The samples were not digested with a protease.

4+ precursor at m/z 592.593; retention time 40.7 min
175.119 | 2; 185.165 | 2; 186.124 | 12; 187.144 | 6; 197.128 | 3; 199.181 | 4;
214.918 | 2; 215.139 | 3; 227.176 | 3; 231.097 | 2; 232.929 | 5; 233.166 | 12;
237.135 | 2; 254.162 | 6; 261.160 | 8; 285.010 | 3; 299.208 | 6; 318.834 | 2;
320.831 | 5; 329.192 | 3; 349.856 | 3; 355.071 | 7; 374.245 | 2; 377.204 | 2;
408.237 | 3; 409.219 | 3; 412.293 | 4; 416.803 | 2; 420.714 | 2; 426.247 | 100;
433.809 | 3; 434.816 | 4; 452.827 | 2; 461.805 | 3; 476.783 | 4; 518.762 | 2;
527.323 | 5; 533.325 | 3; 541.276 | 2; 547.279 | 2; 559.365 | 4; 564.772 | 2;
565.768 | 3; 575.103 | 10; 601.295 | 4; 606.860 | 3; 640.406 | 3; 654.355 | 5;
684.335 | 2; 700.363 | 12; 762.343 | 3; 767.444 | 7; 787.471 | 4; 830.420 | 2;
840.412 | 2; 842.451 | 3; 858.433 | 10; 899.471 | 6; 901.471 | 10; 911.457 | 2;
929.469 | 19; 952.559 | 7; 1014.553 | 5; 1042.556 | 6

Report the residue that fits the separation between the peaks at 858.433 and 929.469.
That is a gap of 71.036, so it matches alanine (A) (residue mass 71.037).

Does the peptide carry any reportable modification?
None to report.

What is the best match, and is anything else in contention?
VLRDTDTGALLFIGKILDPRGP
Posterior probability: 99%

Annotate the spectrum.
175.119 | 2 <n/a>; 185.165 | 2 <a2>; 186.124 | 12 <int. GK>; 187.144 | 6 <n/a>; 197.128 | 3 <n/a>; 199.181 | 4 <int. LL-CO>;
214.918 | 2 <n/a>; 215.139 | 3 <n/a>; 227.176 | 3 <int. LL>; 231.097 | 2 <n/a>; 232.929 | 5 <n/a>; 233.166 | 12 <int. LF-CO>;
237.135 | 2 <n/a>; 254.162 | 6 <int. PR>; 261.160 | 8 <int. LF>; 285.010 | 3 <n/a>; 299.208 | 6 <int. IGK>; 318.834 | 2 <n/a>;
320.831 | 5 <n/a>; 329.192 | 3 <y3>; 349.856 | 3 <n/a>; 355.071 | 7 <n/a>; 374.245 | 2 <int. LLF>; 377.204 | 2 <n/a>;
408.237 | 3 <y4-H2O>; 409.219 | 3 <y4-NH3>; 412.293 | 4 <int. IGKI>; 416.803 | 2 <n/a>; 420.714 | 2 <b8-H2O 2+>; 426.247 | 100 <y4>;
433.809 | 3 <n/a>; 434.816 | 4 <n/a>; 452.827 | 2 <n/a>; 461.805 | 3 <n/a>; 476.783 | 4 <y9 2+>; 518.762 | 2 <n/a>;
527.323 | 5 <n/a>; 533.325 | 3 <y10 2+>; 541.276 | 2 <y5>; 547.279 | 2 <n/a>; 559.365 | 4 <n/a>; 564.772 | 2 <n/a>;
565.768 | 3 <n/a>; 575.103 | 10 <n/a>; 601.295 | 4 <n/a>; 606.860 | 3 <y11 2+>; 640.406 | 3 <n/a>; 654.355 | 5 <y6>;
684.335 | 2 <n/a>; 700.363 | 12 <b6>; 762.343 | 3 <n/a>; 767.444 | 7 <y7>; 787.471 | 4 <n/a>; 830.420 | 2 <n/a>;
840.412 | 2 <n/a>; 842.451 | 3 <n/a>; 858.433 | 10 <b8>; 899.471 | 6 <n/a>; 901.471 | 10 <a9>; 911.457 | 2 <b9-H2O>;
929.469 | 19 <b9>; 952.559 | 7 <y9>; 1014.553 | 5 <n/a>; 1042.556 | 6 <b10>

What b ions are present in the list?
b6, b8, b9 and b10.

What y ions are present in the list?
y3, y4, y5, y6, y7, y9, y10 and y11.

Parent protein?
Pigment epithelium-derived factor (SERPINF1, P36955), residues 397 to 418.